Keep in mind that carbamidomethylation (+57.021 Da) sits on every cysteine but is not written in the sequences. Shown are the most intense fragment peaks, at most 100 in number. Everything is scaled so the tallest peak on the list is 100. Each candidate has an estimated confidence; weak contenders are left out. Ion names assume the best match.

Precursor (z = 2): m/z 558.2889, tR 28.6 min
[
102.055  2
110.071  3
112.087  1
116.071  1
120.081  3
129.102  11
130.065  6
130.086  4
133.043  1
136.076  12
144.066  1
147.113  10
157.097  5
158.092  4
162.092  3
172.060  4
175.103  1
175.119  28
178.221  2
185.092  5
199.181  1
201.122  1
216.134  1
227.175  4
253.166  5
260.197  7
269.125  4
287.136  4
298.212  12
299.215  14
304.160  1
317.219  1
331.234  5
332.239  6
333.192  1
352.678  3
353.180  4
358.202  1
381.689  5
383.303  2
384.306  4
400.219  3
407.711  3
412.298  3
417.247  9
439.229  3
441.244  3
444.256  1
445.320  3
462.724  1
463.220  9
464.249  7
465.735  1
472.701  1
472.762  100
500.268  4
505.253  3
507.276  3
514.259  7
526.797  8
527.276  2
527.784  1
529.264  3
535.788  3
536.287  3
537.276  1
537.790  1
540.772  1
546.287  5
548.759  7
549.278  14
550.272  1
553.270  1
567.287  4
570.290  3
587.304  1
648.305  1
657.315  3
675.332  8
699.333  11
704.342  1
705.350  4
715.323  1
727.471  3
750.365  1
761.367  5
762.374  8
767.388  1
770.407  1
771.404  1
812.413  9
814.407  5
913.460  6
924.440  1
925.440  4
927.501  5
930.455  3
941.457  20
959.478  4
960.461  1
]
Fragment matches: y1 +R 175.119, y2 +E 304.160, y3 +I 417.247, y4 +E 546.287, y5 +E 675.332, y7(2+) +LR 472.762, b1 +(ac)-E 172.060, b3 +LR 441.244, b4 +E 570.290, b5 +E 699.333, b6 +I 812.413, b7 +E 941.457, y1-NH3 158.092, y2-NH3 287.136, y3-NH3 400.219, y4-NH3 529.264, y5-H2O 657.315, y6-NH3 814.407, y6-NH3(2+) 407.711, y7-NH3 927.501, y7-NH3(2+) 464.249, b4-NH3 553.270, b7-NH3 924.440, b7-NH3(2+) 462.724, a1 144.066, a7 913.460, precursor-H2O(2+) 549.278, imm. E 102.055, imm. R-NH3 112.087
Leading candidate: (ac)-ELREEIER (fairly high)
PTMs: acetylation on the N-terminus
Monoisotopic mass: 1114.5619 Da
Intensity explained: 51%

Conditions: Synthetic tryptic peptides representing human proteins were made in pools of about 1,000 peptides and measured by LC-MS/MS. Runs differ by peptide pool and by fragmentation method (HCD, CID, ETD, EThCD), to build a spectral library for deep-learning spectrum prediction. Recorded for this sample: run type: standard; material: synthetic tryptic peptide pool. Mass spectrometer: Orbitrap Fusion ETD. Fragmentation method: HCD. Origin: chemical peptide synthesis.